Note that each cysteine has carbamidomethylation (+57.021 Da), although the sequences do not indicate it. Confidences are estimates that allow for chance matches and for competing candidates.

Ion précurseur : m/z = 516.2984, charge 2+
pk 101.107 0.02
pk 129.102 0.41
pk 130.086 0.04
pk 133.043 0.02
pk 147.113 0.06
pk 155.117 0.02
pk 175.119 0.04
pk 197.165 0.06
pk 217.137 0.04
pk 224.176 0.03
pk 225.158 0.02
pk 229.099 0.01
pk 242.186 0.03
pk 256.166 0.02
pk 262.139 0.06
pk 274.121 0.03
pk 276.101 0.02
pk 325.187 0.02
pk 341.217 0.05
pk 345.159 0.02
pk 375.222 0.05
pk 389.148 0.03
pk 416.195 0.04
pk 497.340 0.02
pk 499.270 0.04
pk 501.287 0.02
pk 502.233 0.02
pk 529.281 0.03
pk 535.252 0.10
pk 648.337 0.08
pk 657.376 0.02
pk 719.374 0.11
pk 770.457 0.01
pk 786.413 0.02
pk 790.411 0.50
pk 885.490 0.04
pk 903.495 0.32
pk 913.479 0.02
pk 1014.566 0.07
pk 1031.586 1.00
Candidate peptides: {"KLAALCLDK": "very high"}
Calculated mass: 1030.5845 Da; Precursor mass error: -2.2 ppm; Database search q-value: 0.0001; Precursor neutral mass: 1030.582 Da; Order not fixed by the main ion series: none
Fragment ions: 101.107 a1; 129.102 y1-H2O; 130.086 y1-NH3; 133.043 imm C(cam); 147.113 y1; 224.176 b2-H2O; 225.158 b2-NH3; 242.186 b2; 256.166 int(LAA); 262.139 y2; 274.121 int(LC); 345.159 int(ALC); 375.222 y3; 389.148 int(CLD); 416.195 int(AALC); 497.340 b5; 502.233 int(LCLD); 535.252 y4; 648.337 y5; 657.376 b6; 719.374 y6; 770.457 b7; 790.411 y7; 885.490 b8; 903.495 y8; 1031.586 parent

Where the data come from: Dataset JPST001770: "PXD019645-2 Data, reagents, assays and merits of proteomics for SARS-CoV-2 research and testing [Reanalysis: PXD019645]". enzyme=trypsin. Which instrument? Orbitrap Fusion Lumos.